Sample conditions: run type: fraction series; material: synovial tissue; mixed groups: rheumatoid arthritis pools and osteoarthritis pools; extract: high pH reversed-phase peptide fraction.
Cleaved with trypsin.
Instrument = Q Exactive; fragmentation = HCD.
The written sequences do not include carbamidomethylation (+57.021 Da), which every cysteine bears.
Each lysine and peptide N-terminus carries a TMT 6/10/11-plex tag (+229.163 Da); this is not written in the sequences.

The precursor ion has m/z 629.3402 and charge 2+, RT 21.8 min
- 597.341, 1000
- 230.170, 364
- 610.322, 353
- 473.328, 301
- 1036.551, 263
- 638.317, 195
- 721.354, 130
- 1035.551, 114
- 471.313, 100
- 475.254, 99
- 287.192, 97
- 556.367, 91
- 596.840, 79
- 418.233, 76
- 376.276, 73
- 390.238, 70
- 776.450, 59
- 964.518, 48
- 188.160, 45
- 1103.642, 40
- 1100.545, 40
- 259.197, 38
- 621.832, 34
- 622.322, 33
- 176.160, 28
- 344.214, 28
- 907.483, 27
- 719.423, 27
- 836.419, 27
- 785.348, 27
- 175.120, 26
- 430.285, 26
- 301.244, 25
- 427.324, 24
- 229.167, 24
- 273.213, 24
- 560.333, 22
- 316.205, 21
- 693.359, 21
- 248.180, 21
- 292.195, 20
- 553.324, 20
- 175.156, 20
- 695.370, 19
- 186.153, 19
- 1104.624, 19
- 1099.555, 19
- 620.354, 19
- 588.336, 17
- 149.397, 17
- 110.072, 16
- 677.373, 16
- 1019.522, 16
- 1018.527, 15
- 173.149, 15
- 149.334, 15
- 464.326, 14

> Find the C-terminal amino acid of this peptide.
It is lysine (K).

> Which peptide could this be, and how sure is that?
GMGYM[+15.9949]PK
Conf.: 99%
Lower-ranked matches: none

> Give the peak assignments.
597.34 = precursor-CH4SO++ | 230.17 = tag ion | 610.32 = a4 | 473.33 = y2 | 638.32 = b4 | 721.35 = b5-CH4SO | 475.25 = b3 | 287.19 = b1 | 556.37 = y3-CH4SO | 418.23 = b2 | 376.28 = y1 | 390.24 = a2 | 776.45 = y5-CH4SO | 259.20 = a1 | 785.35 = b5

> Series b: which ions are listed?
b1, b2, b3, b4 and b5.

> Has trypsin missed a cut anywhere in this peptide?
Missed sites: 0.

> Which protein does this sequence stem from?
Coronin-1C (CORO1C, Q9ULV4), residues 316 to 322 (not unique: other genes encoding it, 1).